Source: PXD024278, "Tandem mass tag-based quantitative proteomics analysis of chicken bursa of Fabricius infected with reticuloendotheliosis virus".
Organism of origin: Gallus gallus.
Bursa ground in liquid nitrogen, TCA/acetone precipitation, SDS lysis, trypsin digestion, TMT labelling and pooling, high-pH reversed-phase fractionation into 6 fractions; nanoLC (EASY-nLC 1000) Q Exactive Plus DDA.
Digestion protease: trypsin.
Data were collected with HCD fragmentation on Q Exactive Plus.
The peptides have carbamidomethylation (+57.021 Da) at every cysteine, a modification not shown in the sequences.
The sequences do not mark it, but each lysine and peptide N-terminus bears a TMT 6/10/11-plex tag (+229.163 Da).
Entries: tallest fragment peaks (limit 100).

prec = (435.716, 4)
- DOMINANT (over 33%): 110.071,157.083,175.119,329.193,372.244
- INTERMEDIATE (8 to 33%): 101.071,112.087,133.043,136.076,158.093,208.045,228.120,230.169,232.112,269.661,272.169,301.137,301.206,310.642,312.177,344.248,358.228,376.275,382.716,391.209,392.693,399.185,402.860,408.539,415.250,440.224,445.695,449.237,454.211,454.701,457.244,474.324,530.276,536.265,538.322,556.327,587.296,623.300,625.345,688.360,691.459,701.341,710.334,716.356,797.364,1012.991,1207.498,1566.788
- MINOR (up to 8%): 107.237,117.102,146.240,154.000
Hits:
1. AAPSCVQSSSSHHR 0.99
Formula: C67[13C]4H115N24[15N]O24S
Monoisotopic mass: 1738.8372 Da
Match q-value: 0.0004
Peak assignments: Q immonium at 101.071, H immonium at 110.071, R-NH3 immonium at 112.087, C(cam) immonium at 133.043, y1-NH3 at 158.093, y1 at 175.119, intact tag at 230.169, b1 at 301.206, y2 at 312.177, a2 at 344.248, b2 at 372.244, y7++ at 399.185, y3 at 449.237, y8-H2O++ at 454.211, y8-NH3++ at 454.701, y4 at 536.265, b4-H2O at 538.322, b4 at 556.327, y5 at 623.300, a5 at 688.360, y6 at 710.334, b5 at 716.356, y7 at 797.364